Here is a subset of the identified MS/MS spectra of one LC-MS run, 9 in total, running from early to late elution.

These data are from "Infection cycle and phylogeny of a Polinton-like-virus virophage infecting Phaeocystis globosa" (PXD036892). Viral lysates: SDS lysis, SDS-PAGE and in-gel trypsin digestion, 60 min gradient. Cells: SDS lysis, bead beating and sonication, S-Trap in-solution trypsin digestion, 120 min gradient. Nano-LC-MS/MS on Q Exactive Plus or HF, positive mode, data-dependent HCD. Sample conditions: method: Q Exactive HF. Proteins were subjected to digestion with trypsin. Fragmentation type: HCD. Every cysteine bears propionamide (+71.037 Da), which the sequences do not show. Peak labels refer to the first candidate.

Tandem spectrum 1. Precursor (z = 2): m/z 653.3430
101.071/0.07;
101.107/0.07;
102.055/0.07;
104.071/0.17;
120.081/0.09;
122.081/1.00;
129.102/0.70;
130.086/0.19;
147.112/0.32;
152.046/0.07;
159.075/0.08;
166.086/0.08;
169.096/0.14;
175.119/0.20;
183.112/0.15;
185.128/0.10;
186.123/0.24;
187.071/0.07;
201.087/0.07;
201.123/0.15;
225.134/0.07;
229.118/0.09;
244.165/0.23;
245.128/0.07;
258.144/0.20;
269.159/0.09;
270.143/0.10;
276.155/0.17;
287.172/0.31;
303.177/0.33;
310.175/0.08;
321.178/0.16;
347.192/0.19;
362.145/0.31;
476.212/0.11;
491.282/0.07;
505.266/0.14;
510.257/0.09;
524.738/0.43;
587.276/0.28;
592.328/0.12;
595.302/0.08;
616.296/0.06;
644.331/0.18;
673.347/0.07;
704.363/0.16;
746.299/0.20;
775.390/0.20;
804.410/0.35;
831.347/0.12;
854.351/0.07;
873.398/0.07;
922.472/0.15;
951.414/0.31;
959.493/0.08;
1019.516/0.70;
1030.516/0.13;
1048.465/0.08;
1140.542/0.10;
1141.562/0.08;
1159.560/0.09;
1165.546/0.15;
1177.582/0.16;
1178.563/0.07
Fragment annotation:
147.112 → y1
276.155 → y2
347.192 → y3
505.266 → y5
704.363 → y7
775.390 → y8
922.472 → y9
1019.516 → y10
510.257 → y10^2
1177.582 → y12
186.123 → b2
287.172 → b3
959.493 → b10
1030.516 → b11
1159.560 → b12
129.102 → y1-H2O
130.086 → y1-NH3
258.144 → y2-H2O
616.296 → y6-NH3
169.096 → b2-NH3
269.159 → b3-H2O
270.143 → b3-NH3
1141.562 → b12-H2O
101.107 → a1
644.331 → p-H2O^2
101.071 → Imm-Q
102.055 → Imm-E
120.081 → Imm-F
Best hit: KGTPFAAQSAAEK - very strong
Modified residues: none
Residues whose order the peaks leave open: A7-Q8, S9-A10

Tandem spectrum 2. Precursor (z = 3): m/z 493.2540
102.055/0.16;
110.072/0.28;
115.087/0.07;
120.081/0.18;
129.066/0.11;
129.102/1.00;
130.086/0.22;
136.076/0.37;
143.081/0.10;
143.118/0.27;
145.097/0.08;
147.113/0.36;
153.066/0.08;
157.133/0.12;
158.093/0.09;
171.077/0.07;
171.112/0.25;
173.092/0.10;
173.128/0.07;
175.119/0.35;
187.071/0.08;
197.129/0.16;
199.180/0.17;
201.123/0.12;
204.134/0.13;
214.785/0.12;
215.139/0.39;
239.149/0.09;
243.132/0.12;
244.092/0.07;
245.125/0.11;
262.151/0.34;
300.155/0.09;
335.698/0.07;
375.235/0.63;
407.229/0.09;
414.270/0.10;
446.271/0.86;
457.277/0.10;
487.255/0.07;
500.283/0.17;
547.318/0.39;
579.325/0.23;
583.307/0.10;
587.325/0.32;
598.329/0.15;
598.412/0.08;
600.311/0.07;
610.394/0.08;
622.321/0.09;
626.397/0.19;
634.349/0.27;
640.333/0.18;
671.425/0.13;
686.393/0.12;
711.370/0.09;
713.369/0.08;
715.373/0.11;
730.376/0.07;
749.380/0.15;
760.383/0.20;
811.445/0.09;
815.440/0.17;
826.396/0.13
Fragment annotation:
175.119 → y1
262.151 → y2
375.235 → y3
446.271 → y4
547.318 → y5
634.349 → y6
749.380 → y7
243.132 → b2
158.093 → y1-NH3
245.125 → y2-NH3
583.307 → b5-H2O
640.333 → b6-H2O
711.370 → b7-H2O
826.396 → b8-H2O
102.055 → a1
215.139 → a2
487.255 → p-H2O^3
244.092 → int(GAD)
Best hit: ELKTEGADSTAISR - very strong
Modified residues: none
Residues whose order the peaks leave open: E1-L2, K3-A7

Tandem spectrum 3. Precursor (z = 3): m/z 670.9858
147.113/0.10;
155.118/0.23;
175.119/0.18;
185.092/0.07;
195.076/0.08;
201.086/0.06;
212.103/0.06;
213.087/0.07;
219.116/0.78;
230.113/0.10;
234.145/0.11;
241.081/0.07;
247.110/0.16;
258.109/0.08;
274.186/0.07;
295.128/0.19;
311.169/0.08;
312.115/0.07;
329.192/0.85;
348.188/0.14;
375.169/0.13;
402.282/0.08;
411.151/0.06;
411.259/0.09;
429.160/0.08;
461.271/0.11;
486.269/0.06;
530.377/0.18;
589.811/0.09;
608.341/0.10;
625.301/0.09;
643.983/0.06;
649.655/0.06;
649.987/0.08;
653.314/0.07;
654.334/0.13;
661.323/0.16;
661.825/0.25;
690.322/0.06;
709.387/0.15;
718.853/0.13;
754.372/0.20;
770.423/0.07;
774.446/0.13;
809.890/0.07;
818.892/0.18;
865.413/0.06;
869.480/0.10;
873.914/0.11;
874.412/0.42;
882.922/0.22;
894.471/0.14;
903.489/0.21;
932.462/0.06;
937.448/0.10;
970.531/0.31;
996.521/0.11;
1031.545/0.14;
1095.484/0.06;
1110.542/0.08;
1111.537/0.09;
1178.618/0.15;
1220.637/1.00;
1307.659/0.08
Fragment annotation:
175.119 → y1
274.186 → y2
402.282 → y3
530.377 → y4
774.446 → y6
903.489 → y7
1031.545 → y8
1178.618 → y9
589.811 → y9^2
1307.659 → y10
654.334 → y10^2
718.853 → y11^2
754.372 → y12^2
818.892 → y13^2
882.922 → y14^2
932.462 → y15^2
247.110 → b2
375.169 → b3
809.890 → y13-H2O^2
873.914 → y14-H2O^2
874.412 → y14-NH3^2
311.169 → b3-CH4SO
219.116 → a2
649.655 → p-CH4SO^3
649.987 → p-CH4SO^3 iso1
Best hit: M[Oxidation]VQEAEEFQEEDKKVR - very strong
Modified residues: oxidation on M1
Residues whose order the peaks leave open: E11-D12

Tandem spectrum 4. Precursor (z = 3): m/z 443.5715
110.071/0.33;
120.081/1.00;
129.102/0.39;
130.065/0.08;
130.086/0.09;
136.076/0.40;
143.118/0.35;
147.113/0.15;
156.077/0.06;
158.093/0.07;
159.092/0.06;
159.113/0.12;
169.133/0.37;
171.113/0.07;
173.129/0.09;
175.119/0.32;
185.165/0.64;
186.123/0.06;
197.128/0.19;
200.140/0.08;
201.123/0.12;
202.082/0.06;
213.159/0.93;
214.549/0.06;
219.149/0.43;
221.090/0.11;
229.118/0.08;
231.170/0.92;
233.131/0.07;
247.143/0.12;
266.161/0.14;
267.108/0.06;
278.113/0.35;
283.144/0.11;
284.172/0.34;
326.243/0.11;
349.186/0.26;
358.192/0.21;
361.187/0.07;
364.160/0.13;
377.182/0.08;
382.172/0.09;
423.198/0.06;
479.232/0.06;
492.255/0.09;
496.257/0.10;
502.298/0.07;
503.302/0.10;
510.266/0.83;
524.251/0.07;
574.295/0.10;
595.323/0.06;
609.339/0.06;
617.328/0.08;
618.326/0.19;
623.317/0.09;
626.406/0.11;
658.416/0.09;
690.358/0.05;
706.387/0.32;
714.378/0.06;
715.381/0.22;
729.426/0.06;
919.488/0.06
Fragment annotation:
147.113 → y1
284.172 → y2
510.266 → y4
609.339 → y5
706.387 → y6
247.143 → b2
524.251 → b5
623.317 → b6
129.102 → y1-H2O
130.086 → y1-NH3
266.161 → y2-H2O
492.255 → y4-H2O
219.149 → a2
496.257 → a5
595.323 → a6
278.113 → int(YGG)
364.160 → int(PEH)
377.182 → int(YGGV)
110.071 → Imm-H
120.081 → Imm-F
136.076 → Imm-Y
Best hit: VFYGGVPVPEHK - very strong
Modified residues: none
Residues whose order the peaks leave open: V1-F2, Y3-G5, P9-E10

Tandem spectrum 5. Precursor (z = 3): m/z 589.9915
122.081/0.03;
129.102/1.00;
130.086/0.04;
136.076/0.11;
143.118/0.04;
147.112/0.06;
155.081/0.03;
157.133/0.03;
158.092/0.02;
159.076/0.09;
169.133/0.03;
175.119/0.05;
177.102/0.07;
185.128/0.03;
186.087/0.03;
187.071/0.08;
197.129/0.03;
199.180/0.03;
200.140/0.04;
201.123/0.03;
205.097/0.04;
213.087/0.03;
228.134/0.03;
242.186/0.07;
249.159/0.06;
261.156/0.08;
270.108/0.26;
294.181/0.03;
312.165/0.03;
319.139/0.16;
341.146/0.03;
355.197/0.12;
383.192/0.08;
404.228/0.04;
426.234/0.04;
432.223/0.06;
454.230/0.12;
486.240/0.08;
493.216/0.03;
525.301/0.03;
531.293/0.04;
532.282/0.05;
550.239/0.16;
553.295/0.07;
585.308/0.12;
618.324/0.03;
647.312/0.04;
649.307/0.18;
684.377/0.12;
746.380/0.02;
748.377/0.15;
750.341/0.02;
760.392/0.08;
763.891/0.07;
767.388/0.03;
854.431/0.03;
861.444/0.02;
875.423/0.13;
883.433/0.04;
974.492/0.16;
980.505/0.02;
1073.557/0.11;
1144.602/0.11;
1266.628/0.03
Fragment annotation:
147.112 → y1
261.156 → y2
532.282 → y4
647.312 → y5
760.392 → y6
875.423 → y7
974.492 → y8
1073.557 → y9
1144.602 → y10
763.891 → y14^2
242.186 → b2
129.102 → y1-H2O
130.086 → y1-NH3
Best hit: IKPGDIAVVDIDRDNK - very strong
Modified residues: none
Residues whose order the peaks leave open: I1-K2, P3-I6, R13-D14
Likely interfering peptide: GFNLVVGGGM[Oxidation]GR/2 at m/z 590.30, with y1 175.119, b2 205.097, b3 319.139, b4 432.223, y5 493.216, b5 531.293, y6 550.239, y7 649.307, y8 748.377

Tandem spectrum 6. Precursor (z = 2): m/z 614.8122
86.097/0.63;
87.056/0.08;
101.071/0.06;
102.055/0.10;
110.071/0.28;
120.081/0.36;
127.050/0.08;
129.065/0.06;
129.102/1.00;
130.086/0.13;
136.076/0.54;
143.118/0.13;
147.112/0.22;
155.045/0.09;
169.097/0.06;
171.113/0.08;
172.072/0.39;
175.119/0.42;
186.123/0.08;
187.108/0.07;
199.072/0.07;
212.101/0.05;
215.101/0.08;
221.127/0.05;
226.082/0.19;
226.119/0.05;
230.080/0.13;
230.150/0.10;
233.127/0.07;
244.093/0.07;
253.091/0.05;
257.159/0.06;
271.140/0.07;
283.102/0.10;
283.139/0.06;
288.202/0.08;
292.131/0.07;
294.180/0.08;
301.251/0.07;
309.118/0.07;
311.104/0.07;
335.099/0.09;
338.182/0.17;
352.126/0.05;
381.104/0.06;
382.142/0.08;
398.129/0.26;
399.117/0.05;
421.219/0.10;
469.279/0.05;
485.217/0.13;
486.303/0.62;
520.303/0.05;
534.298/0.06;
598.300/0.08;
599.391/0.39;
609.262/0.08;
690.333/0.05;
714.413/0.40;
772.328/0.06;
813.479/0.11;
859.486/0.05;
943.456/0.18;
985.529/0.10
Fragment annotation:
175.119 → y1
288.202 → y2
486.303 → y4
599.391 → y5
714.413 → y6
813.479 → y7
985.529 → y9
244.093 → b2
469.279 → y4-NH3
226.082 → b2-H2O
283.102 → b3-H2O
398.129 → b4-H2O
399.117 → b4-NH3
102.055 → a1
86.097 → Imm-L/I
87.056 → Imm-N
Best hit: ENGDVDIPTLR - very strong
Modified residues: none
Residues whose order the peaks leave open: E1-N2, G3-D4, P8-T9

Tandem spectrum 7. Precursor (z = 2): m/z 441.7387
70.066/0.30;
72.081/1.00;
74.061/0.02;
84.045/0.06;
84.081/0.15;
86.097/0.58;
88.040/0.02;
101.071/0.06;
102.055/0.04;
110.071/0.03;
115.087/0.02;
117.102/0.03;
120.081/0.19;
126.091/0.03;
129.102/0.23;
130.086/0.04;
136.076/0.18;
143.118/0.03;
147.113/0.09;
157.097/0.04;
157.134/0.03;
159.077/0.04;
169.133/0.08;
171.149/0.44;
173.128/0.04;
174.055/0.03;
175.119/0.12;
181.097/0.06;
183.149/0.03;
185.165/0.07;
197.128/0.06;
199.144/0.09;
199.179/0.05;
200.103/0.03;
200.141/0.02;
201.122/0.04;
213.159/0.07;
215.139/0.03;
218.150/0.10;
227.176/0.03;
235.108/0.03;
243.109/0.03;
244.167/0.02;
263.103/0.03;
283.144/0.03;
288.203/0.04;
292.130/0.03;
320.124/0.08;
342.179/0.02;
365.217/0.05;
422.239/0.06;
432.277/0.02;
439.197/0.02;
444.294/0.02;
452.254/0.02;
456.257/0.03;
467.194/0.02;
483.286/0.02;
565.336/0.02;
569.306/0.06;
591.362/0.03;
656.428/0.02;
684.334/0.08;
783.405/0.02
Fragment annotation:
147.113 → y1
218.150 → y2
365.217 → y3
422.239 → y4
569.306 → y5
684.334 → y6
783.405 → y7
199.144 → b2
129.102 → y1-H2O
130.086 → y1-NH3
200.141 → y2-H2O
201.122 → y2-NH3
171.149 → a2
235.108 → int(DF-CO)
263.103 → int(DF)
320.124 → int(DFG)
467.194 → int(DFGF)
72.081 → Imm-V
84.081 → Imm-K-NH3
88.040 → Imm-D
120.081 → Imm-F
Best hit: VVDFGFAK - very strong
Modified residues: none
Residues whose order the peaks leave open: none

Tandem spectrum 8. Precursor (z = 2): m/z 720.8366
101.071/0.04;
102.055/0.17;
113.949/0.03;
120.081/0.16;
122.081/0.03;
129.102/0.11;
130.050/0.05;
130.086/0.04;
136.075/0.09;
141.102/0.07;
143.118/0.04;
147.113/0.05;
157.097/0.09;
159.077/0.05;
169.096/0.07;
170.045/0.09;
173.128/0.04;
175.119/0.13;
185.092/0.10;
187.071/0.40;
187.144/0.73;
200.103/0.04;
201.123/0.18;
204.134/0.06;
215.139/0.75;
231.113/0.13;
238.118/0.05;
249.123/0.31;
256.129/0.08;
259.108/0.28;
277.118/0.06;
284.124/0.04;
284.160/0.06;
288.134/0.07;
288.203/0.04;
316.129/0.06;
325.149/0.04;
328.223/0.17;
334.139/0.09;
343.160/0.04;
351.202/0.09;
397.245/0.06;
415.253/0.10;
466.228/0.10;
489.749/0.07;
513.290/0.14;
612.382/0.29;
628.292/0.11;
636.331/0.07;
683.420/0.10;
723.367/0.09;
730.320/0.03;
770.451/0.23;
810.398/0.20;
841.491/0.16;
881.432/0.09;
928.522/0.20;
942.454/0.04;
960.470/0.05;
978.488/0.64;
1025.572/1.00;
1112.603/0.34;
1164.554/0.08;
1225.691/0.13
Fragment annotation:
147.113 → y1
204.134 → y2
351.202 → y3
466.228 → y4
636.331 → y6
723.367 → y7
810.398 → y8
881.432 → y9
978.488 → y10
489.749 → y10^2
1164.554 → y12
277.118 → b2
334.139 → b3
129.102 → y1-H2O
130.086 → y1-NH3
960.470 → y10-H2O
259.108 → b2-H2O
316.129 → b3-H2O
102.055 → a1
249.123 → a2
238.118 → int(PAS-H2O)
256.129 → int(PAS)
284.124 → int(GEP)
343.160 → int(PASS)
120.081 → Imm-F
Best hit: EFGEPASSGIDFGK - very strong
Modified residues: none
Residues whose order the peaks leave open: E1-F2, G9-I10

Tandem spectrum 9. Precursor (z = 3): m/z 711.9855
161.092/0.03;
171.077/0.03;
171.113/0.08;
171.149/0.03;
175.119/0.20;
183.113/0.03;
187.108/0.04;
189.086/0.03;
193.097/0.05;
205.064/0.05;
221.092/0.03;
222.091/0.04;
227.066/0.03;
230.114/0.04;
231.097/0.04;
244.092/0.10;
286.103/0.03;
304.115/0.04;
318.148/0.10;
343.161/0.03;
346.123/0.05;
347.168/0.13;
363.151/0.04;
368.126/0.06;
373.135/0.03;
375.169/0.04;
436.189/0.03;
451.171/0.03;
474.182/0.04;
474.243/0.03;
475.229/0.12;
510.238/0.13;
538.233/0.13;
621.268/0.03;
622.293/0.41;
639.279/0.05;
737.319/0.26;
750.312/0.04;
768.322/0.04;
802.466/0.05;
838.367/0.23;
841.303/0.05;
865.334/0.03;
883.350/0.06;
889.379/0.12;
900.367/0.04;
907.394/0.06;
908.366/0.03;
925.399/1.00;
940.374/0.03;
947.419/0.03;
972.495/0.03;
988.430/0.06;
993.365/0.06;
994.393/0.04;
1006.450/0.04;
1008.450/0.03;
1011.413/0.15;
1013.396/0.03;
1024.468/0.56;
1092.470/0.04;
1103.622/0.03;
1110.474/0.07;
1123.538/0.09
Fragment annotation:
175.119 → y1
347.168 → y3
475.229 → y4
622.293 → y5
737.319 → y6
838.367 → y7
925.399 → y8
1024.468 → y9
1123.538 → y10
171.113 → b2
318.148 → b3
375.169 → b4
538.233 → b5
639.279 → b6
768.322 → b7
883.350 → b8
1011.413 → b9
1110.474 → b10
907.394 → y8-H2O
908.366 → y8-NH3
1006.450 → y9-H2O
621.268 → b6-H2O
750.312 → b7-H2O
865.334 → b8-H2O
1092.470 → b10-H2O
510.238 → a5
161.092 → int(ST-CO)
171.077 → int(ST-H2O)
187.108 → int(VS)
189.086 → int(ST)
193.097 → int(GY-CO)
205.064 → int(M[Oxidation]G)
221.092 → int(GY)
231.097 → int(TE)
244.092 → int(DQ)
286.103 → int(STD-H2O)
304.115 → int(STD)
343.161 → int(DQV)
346.123 → int(TED)
368.126 → int(M[Oxidation]GY)
373.135 → int(EDQ)
474.182 → int(TEDQ)
Best hit: GIM[Oxidation]GYTEDQVVSTDFQGDR - very strong
Modified residues: oxidation on M3
Residues whose order the peaks leave open: G1-I2, G17-D18